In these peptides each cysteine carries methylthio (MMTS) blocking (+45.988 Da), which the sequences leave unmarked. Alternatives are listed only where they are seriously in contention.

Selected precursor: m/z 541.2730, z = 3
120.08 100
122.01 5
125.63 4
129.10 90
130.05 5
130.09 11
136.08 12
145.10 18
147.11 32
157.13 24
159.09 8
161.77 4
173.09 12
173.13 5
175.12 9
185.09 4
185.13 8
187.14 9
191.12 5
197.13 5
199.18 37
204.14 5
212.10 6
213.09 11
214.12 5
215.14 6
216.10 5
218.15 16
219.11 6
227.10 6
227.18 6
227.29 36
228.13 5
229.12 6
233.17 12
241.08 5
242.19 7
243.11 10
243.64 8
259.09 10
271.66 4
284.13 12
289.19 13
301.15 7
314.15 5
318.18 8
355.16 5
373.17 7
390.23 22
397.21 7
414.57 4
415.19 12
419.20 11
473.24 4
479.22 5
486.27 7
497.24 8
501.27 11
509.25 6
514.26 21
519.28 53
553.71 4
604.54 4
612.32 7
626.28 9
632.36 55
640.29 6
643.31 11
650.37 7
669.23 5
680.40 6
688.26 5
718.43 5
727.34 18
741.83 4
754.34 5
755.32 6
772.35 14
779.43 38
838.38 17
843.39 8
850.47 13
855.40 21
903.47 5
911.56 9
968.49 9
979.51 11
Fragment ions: y1 +K at 147.11; y2 +A at 218.15; y3 +A at 289.19; y3²⁺ at 145.10; y4 +T at 390.23; y5 +E at 519.28; y6 +I at 632.36; y7 +F at 779.43; y8 +A at 850.47; y9 +E at 979.51; b2 +TA at 173.09; b3 +Q at 301.15; b4 +N at 415.19; b5 +V at 514.26; b6 +E at 643.31; b7 +E at 772.35; b8 +A at 843.39; y1-H2O at 129.10; y1-NH3 at 130.09; y5-H2O at 501.27; b3-NH3 at 284.13; b5-NH3 at 497.24; b6-NH3 at 626.28; b7-H2O at 754.34; b7-NH3 at 755.32; a5 at 486.27; int AF-CO at 191.12; int NV at 214.12; int AF at 219.11; int VE at 229.12; int EE-H2O at 241.08; int QN at 243.11; int EE at 259.09; int AQN at 314.15; int ETAA at 373.17; Imm-F at 120.08
Top hit: TAQNVEEAFIETAAK, 99%
Matched intensity: 61%
Bonds covered: 13 of 14
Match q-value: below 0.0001

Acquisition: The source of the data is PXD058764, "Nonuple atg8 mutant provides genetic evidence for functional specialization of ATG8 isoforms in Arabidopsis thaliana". Sample source (organism): Arabidopsis thaliana. Sample conditions: strain: Col-0; material: seedlings, 7-day-old; extract: streptavidin pull-down of biotinylated proteins, on-bead trypsin digest. Enzymatic digestion was performed using trypsin. Measured on Orbitrap Exploris 480 (HCD).